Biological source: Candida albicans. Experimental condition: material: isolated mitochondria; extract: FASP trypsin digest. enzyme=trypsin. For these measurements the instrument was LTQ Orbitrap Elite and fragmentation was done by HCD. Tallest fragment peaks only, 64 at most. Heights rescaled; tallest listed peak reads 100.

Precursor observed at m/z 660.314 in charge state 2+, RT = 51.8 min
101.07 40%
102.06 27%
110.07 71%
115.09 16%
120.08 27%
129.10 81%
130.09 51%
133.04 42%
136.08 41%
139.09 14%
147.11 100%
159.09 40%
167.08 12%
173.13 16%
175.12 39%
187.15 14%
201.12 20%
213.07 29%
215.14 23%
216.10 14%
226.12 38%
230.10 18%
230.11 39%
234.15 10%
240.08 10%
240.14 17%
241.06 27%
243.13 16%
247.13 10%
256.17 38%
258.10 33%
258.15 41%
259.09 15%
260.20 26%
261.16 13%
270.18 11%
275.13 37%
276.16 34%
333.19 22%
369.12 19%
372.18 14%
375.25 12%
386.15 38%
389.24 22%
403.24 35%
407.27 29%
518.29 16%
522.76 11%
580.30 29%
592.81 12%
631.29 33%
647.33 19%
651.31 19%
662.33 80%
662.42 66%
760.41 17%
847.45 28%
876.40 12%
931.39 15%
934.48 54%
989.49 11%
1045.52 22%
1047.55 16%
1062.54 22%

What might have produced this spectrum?
C[+57.0215]PQSSLEEIEK, probability 0.99

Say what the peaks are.
147.11  y1 +K
276.16  y2 +E
389.24  y3 +I
518.29  y4 +E
647.33  y5 +E
760.41  y6 +L
847.45  y7 +S
934.48  y8 +S
1062.54  y9 +Q
580.30  y10++ +P
258.10  b2 +C[+57.0215]P
386.15  b3 +Q
931.39  b8
129.10  y1-H2O
130.09  y1-NH3
258.15  y2-H2O
1045.52  y9-NH3
522.76  y9-H2O++
240.08  b2-H2O
369.12  b3-NH3
133.04  a1
230.10  a2
651.31  precursor-H2O++
372.18  internal LEE
101.07  imm. Q
102.06  imm. E